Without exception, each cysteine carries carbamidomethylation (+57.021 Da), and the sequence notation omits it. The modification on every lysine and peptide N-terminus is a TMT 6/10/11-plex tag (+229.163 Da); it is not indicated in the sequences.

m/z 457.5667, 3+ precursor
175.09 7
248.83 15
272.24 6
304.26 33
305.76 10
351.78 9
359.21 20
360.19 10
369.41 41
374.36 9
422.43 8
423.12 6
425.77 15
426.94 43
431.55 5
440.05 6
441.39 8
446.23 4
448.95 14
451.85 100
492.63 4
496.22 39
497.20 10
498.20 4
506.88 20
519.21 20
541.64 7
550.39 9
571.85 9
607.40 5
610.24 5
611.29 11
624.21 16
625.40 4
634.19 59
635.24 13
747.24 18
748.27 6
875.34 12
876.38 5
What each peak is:
- y1, 175.09
- y2, 272.24
- y3, 359.21
- y4, 496.22
- y4++, 248.83
- y5, 624.21
- y6++, 369.41
- y7++, 426.94
- b3, 519.21
- b4, 634.19
- b5, 747.24
- b5++, 374.36
- b6, 875.34
- b7++, 506.88
- b8++, 550.39
- precursor-H2O+++, 451.85
- y4 isotope, 497.20
- y5 isotope, 625.40
- b4 isotope, 635.24
- b5 isotope, 748.27
- b6 isotope, 876.38
Peptide: SSDDIQHSPR
Conf.: very high
Competing matches: n/a
Formula: C53[13C]4H92N17[15N]O21
Monoisotopic mass: 1369.6789 Da
Error: -0.5 ppm
Bonds covered: 7 of 9
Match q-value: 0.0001
Protein: Teneurin-1 (Tenm1, Q9WTS4)
Measured neutral mass: 1369.678 Da
Order taken from the database: S1-D3

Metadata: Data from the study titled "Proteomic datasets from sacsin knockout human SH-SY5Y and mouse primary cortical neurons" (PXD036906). The specimen is from Mus musculus. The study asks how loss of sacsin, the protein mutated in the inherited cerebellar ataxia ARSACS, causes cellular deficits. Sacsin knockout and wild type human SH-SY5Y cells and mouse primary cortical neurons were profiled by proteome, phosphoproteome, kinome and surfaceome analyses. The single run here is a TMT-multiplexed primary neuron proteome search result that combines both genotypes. The protease here was trypsin. Peptides were fragmented with CID. Fragment m/z values are accurate only to about 0.5.